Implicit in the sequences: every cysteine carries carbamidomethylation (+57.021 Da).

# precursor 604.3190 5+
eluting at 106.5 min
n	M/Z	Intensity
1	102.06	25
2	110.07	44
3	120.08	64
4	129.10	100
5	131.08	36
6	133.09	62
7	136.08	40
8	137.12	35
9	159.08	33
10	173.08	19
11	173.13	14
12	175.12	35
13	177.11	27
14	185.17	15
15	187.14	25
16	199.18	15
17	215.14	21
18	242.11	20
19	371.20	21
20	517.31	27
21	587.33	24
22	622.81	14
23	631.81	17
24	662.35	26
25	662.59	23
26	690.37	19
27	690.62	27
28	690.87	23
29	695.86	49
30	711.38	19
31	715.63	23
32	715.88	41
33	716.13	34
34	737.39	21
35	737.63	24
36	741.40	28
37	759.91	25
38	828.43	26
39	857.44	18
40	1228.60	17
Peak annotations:
175.12 → y1 +R
517.31 → y4 +QIT
741.40 → y6 +HS
371.20 → y6++
828.43 → y7 +S
631.81 → y11++
695.86 → y12++ +K
759.91 → y13++ +K
711.38 → y18+++
159.08 → b2 +AS
622.81 → y11-H2O++
242.11 → b3-H2O
131.08 → a2
102.06 → immonium E
110.07 → immonium H
120.08 → immonium F
Peptide call: ASTLLRDEELEEIKKETGFSHSQITR (confidence 90%)
Modifications: none
Elemental formula: C129H213N37O46
Precursor error: +4.0 ppm
Intensity explained: 41%
Cleavages seen: 9 of 25
Organism: Homo sapiens
Neutral mass: 3016.559 Da

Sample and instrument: The sample was taken from Homo sapiens. Sample details: material: breast tumour tissue (FFPE) spiked with super-SILAC mix. Digestion of the proteins employed trypsin. Fragmented using HCD.